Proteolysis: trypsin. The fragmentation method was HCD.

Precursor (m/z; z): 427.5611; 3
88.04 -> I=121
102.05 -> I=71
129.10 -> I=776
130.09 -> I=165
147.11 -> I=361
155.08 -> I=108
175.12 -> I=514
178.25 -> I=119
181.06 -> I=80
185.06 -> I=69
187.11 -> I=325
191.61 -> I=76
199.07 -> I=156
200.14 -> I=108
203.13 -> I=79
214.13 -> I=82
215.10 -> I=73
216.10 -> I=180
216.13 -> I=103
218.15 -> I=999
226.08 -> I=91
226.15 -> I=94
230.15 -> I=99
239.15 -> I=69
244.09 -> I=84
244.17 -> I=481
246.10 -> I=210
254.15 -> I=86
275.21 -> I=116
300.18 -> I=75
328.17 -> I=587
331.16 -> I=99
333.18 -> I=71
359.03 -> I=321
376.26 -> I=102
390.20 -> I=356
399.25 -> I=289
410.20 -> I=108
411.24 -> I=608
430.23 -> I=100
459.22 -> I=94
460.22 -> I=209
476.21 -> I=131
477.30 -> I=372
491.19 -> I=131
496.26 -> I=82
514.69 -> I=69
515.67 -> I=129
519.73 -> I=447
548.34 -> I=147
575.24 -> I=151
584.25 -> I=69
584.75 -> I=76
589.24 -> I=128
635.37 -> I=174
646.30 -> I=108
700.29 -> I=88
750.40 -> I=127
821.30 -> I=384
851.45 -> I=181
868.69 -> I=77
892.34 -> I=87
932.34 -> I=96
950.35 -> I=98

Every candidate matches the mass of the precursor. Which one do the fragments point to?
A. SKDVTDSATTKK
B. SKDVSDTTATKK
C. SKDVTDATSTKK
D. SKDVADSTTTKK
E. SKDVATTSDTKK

(A)
Matched fragment ions of the b and y series: 13 for A, 8 for B, 10 for C, 9 for D and 7 for E.

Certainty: 99%
Matched peaks: 129.10 is y1-H2O | 477.30 is y4 | 147.11 is y1 | 851.45 is y8 | 635.37 is y6 | 130.09 is y1-NH3 | 548.34 is y5 | 750.40 is y7 | 88.04 is imm(D) | 275.21 is y2 | 646.30 is b6 | 216.13 is b2 | 376.26 is y3 | 430.23 is b4 | 331.16 is b3 | 230.15 is y4-H2O++ | 239.15 is y4++